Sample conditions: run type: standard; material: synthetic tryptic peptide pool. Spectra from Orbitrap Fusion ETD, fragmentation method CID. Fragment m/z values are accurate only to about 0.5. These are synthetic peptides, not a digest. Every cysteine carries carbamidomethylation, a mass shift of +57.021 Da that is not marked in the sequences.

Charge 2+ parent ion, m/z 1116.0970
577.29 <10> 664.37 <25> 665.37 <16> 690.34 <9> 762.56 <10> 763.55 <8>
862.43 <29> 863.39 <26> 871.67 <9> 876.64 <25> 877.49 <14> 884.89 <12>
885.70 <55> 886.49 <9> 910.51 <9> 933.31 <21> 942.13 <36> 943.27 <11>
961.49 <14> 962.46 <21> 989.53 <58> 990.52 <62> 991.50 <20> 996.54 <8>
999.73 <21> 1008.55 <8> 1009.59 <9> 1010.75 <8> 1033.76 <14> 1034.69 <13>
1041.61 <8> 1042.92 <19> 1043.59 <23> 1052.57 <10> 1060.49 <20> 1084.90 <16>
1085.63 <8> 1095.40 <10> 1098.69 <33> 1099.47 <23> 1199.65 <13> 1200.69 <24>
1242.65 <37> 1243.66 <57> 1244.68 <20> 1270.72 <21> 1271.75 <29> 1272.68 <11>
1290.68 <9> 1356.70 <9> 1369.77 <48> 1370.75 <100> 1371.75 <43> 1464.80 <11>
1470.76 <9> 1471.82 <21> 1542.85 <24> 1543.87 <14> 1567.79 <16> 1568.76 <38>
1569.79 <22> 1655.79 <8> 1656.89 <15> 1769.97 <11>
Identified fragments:
- y_6, 690.34
- y_8 +TA, 862.43
- y_9 +V, 961.49
- y_12 +PLA, 1242.65
- y_14 +DL, 1470.76
- y_15 +P, 1567.79
- b_5, 577.29
- b_6 +S, 664.37
- b_9 +PDL, 989.53
- b_11 +PL, 1199.65
- b_12 +A, 1270.72
- b_13 +V, 1369.77
- b_16 +TAN, 1655.79
Best match: VLNHLSPDLPLAVTANLIDSE
Assignment confidence: confident, 99%
Modifications: none
Calculated mass: 2230.1845 Da
Explained intensity: 22%
Precursor neutral mass: 2230.179 Da
Residues the ladder does not order: V1-L5, D8-L9, P10-L11, T14-A15, L17-E21